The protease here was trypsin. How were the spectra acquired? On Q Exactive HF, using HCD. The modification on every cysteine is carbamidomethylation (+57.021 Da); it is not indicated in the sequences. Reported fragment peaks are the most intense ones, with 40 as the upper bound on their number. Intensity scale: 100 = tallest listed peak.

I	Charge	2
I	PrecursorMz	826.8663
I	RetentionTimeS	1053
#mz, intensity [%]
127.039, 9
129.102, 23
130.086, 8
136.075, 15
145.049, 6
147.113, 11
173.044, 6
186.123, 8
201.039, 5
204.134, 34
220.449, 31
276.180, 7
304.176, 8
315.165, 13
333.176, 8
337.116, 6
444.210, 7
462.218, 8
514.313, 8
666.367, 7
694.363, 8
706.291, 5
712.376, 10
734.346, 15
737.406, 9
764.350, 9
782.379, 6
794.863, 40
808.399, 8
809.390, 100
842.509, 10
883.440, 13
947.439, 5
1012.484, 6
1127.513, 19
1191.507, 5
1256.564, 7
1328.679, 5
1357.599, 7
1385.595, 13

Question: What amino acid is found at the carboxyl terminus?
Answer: Lysine, K.

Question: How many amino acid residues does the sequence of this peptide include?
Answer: Number of residues: 14.

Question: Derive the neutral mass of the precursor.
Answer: Evaluating 2 × (m/z − 1.00728) gives 1651.718 Da.

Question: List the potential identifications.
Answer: {"RFPLGM[Oxidation]NDEDEEGK": "99%"}

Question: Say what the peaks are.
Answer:
ion	m/z
y1-H2O	129.102
y1-NH3	130.086
y1	147.113
y2-H2O	186.123
y2	204.134
a2	276.180
b2	304.176
y3-H2O	315.165
y3	333.176
y4-H2O	444.210
y4	462.218
b4	514.313
y6	706.291
prec-CH4SO(2+)	794.863
b8-CH4SO	883.440
b8	947.439
b9-CH4SO	1012.484
b10-CH4SO	1127.513
b10	1191.507
b12-CH4SO	1385.595

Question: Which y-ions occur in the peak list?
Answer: y1, y2, y3, y4 and y6.